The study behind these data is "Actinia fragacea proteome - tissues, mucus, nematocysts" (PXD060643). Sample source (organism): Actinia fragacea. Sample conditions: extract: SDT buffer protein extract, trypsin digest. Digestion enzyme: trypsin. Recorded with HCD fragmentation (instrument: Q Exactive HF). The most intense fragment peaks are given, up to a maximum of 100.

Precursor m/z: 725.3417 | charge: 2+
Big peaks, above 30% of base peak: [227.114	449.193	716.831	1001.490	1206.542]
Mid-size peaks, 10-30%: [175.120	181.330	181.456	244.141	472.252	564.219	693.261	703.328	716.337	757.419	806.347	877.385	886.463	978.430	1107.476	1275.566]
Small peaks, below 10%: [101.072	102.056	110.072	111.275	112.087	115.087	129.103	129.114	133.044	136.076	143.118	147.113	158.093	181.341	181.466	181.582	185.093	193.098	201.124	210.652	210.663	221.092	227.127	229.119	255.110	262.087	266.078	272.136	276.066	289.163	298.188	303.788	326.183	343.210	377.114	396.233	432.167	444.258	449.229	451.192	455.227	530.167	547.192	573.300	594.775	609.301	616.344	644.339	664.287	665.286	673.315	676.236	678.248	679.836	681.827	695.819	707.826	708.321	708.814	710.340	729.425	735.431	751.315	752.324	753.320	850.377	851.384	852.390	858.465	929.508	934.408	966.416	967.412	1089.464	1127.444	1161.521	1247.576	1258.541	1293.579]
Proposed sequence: SRVETALEDC[Carbamidomethyl]NR
Chance of being right: 99%
Modifications: carbamidomethylation on C10; Elemental formula: C56H96N20O23S; Backbone bonds with an ion: 11 of 11; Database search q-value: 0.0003; Neutral mass: 1448.669 Da; Termini: one end was not made by the enzyme
Fragment assignments: [(175.12, "y1"), (289.16, "y2"), (449.19, "y3"), (564.22, "y4"), (693.26, "y5"), (806.35, "y6"), (877.39, "y7"), (978.43, "y8"), (1107.48, "y9"), (1206.54, "y10"), (681.83, "y11^2"), (244.14, "b2"), (343.21, "b3"), (472.25, "b4"), (573.30, "b5"), (644.34, "b6"), (757.42, "b7"), (886.46, "b8"), (1001.49, "b9"), (1161.52, "b10"), (1275.57, "b11"), (158.09, "y1-NH3"), (272.14, "y2-NH3"), (432.17, "y3-NH3"), (547.19, "y4-NH3"), (676.24, "y5-NH3"), (1089.46, "y9-H2O"), (594.78, "y10-H2O^2"), (673.32, "y11-NH3^2"), (227.11, "b2-NH3"), (326.18, "b3-NH3"), (455.23, "b4-NH3"), (1258.54, "b11-NH3"), (444.26, "a4"), (616.34, "a6"), (729.43, "a7"), (858.47, "a8"), (1247.58, "a11"), (716.34, "prec-H2O^2"), (716.83, "prec-NH3^2"), (201.12, "internal VE-CO"), (229.12, "internal VE"), (276.07, "internal DC[Carbamidomethyl]"), (102.06, "E immonium"), (112.09, "R-NH3 immonium"), (129.11, "R immonium"), (133.04, "C(cam) immonium")]